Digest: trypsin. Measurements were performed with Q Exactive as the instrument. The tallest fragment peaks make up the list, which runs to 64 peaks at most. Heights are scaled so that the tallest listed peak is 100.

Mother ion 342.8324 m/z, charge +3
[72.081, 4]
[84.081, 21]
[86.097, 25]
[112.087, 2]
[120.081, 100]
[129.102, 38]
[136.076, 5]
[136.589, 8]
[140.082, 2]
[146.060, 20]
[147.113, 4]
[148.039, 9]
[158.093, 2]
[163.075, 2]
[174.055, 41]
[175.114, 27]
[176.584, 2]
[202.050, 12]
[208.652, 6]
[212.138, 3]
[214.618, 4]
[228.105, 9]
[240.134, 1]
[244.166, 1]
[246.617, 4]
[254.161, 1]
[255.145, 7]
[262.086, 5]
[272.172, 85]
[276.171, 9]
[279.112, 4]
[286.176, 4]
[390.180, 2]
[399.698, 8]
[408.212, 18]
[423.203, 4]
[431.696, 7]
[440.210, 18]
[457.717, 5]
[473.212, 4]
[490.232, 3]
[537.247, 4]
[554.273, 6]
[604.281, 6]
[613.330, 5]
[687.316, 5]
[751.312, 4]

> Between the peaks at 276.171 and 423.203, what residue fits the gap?
The step is 147.032; methionine (M) with oxidation has residue mass 147.035 and matches it.

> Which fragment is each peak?
m/z 272.172: y2
m/z 136.589: y2++
m/z 490.232: y3
m/z 604.281: y4
m/z 751.312: y5
m/z 440.210: y6++
m/z 276.171: b2
m/z 423.203: b3
m/z 537.247: b4
m/z 158.093: y1-NH3
m/z 254.161: y2-H2O
m/z 255.145: y2-NH3
m/z 473.212: y3-NH3
m/z 687.316: y5-CH4SO
m/z 408.212: y6-CH4SO++
m/z 431.696: y6-NH3++
m/z 262.086: int(M(ox)N)
m/z 390.180: int(KM(ox)N)
m/z 84.081: immonium K-NH3
m/z 112.087: immonium R-NH3
m/z 120.081: immonium F

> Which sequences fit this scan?
FKM(ox)NW(diox)PR [high, 90%]

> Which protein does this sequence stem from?
Vitellogenin-B2 (vtgb1.S, A0A8J0V274), residues 1420 to 1426; the same sequence is also encoded elsewhere (other genes: 1).

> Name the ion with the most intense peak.
The signal at m/z 120.081 is annotated immonium F: the immonium ion of phenylalanine.

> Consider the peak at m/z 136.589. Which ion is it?
The peak at m/z 136.589 comes from y2++, that is, the last 2 residues (PR), charge 2+.

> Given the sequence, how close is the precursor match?
m/z calculated: 342.8324. Resulting error: +0.1 ppm.